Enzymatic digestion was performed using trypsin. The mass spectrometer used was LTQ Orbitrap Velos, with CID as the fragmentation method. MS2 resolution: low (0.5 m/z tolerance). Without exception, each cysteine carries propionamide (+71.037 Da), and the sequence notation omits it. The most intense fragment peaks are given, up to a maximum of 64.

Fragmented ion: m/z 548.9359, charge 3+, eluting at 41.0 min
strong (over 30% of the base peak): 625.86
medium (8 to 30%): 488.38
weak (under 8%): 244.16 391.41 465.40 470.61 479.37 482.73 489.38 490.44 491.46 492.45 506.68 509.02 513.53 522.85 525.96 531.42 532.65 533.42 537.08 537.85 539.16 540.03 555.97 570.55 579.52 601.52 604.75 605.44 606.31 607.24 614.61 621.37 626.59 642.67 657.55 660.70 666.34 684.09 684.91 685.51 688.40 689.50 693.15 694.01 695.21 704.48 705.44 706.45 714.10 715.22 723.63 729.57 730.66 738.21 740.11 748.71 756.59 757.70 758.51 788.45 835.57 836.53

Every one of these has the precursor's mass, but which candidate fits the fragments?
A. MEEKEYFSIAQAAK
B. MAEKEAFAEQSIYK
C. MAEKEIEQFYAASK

A, MEEKEYFSIAQAAK. For the b and y ions, the match counts are 12 for A, 3 for B and 4 for C.

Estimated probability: 99%
Matched peaks: 488.38 is y5, 489.38 is y5 iso1, 688.40 is y7, 689.50 is y7 iso1, 835.57 is y8